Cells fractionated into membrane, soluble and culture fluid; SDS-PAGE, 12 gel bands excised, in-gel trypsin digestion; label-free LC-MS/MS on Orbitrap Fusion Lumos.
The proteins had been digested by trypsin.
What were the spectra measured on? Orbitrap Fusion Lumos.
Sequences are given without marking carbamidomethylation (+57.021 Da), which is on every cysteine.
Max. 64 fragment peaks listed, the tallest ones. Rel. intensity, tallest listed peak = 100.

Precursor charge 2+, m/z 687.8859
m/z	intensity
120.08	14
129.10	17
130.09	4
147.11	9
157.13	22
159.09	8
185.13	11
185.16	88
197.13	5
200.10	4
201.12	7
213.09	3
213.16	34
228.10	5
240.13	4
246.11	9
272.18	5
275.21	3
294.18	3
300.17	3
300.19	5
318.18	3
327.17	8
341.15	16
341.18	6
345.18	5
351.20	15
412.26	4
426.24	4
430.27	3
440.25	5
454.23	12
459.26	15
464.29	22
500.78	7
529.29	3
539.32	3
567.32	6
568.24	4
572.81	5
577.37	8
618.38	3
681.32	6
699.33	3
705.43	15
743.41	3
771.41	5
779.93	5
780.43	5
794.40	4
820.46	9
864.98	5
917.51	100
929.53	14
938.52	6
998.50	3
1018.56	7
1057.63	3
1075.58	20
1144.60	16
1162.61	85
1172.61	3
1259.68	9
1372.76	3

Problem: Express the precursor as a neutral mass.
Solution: In daltons, 1373.757, from (m/z − 1.00728) × 2.

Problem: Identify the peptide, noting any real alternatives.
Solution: VLSGTPDQILGFK (99%)

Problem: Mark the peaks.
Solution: immonium F = 120.08 | y(1)-H2O = 129.10 | y(1)-NH3 = 130.09 | y(1) = 147.11 | a(2) = 185.16 | internal-LS = 201.12 | internal-PD = 213.09 | b(2) = 213.16 | internal-SGT-H2O = 228.10 | internal-SGT = 246.11 | y(2) = 294.18 | b(3) = 300.19 | internal-LGF = 318.18 | internal-PDQ = 341.15 | y(3) = 351.20 | internal-QILG = 412.26 | b(5)-H2O = 440.25 | internal-PDQI = 454.23 | y(8) 2+ = 459.26 | y(4) = 464.29 | y(9)-H2O 2+ = 500.78 | y(10)-H2O 2+ = 529.29 | internal-PDQIL = 567.32 | y(11)-H2O 2+ = 572.81 | y(5) = 577.37 | y(6) = 705.43 | y(7) = 820.46 | y(8) = 917.51 | y(9) = 1018.56 | y(10) = 1075.58 | y(11)-H2O = 1144.60 | y(11) = 1162.61
Looks chimeric with: ALFGIWLSDKPVDETLKK [z=3] - b(2) = 185.13 | y(2) = 275.21 | y(5) = 618.38 | y(8) = 929.53 | y(9) = 1057.63 | y(11) = 1259.68 | y(12) = 1372.76